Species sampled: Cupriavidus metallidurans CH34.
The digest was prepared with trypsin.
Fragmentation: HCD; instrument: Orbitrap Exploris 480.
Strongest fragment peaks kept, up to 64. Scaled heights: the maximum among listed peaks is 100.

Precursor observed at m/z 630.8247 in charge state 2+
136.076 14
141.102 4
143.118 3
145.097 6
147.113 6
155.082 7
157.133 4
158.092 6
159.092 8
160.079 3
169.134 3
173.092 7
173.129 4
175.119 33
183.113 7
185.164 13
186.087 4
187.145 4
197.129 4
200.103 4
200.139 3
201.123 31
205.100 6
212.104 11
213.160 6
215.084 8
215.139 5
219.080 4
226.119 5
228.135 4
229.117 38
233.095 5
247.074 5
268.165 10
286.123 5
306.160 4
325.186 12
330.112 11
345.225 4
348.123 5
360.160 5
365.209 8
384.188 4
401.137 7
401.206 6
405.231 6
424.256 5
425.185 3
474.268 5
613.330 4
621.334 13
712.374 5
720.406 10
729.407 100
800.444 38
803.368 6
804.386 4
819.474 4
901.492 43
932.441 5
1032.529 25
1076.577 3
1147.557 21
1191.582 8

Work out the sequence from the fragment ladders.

The precursor has m/z 630.8247 and charge 2+, which gives a neutral mass of 1259.635 Da.

y-ion series, C-terminus onward, starting at 19.018 (water plus a proton):
y1 175.119: +156.101 = R
y2 306.160: +131.041 = M
y3 405.231: +99.071 = V
y 729.407: +324.176 = residues left unassigned
y 800.444: +71.037 = A
y 901.492: +101.048 = T
y 1032.529: +131.037 = M
y 1147.557: +115.028 = D
Last y ion to MH+: 113.09 = L/I

b series, read from the N-terminus, starting from a proton (1.007):
b2 229.117: +228.110 = a gap, perhaps D + L/I, or E + V, or M + P
b3 360.160: +131.043 = M

Result: LDMTA[324.176]VMR, incomplete where a mass is shown. Any L could be I.

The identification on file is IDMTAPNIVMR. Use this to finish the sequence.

- PNI: calculated 324.180, observed 324.176
Calculated mass 1259.637 Da; observed 1259.635 Da.

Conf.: 0.99
Marked peaks:
175.12  y1
306.16  y2
405.23  y3
729.41  y6
365.21  y6²⁺
800.44  y7
901.49  y8
1032.53  y9
1147.56  y10
229.12  b2
360.16  b3
158.09  y1-NH3
712.37  y6-NH3
201.12  a2
145.10  internal TA-CO
155.08  internal TA-H2O
173.09  internal TA
185.16  internal IV-CO
200.14  internal NI-CO
205.10  internal MT-CO
212.10  internal PN
213.16  internal IV
215.08  internal MT-H2O
219.08  internal DM-CO
228.14  internal NI
233.10  internal MT
247.07  internal DM
325.19  internal PNI
330.11  internal DMT-H2O
348.12  internal DMT
384.19  internal TAPN
424.26  internal PNIV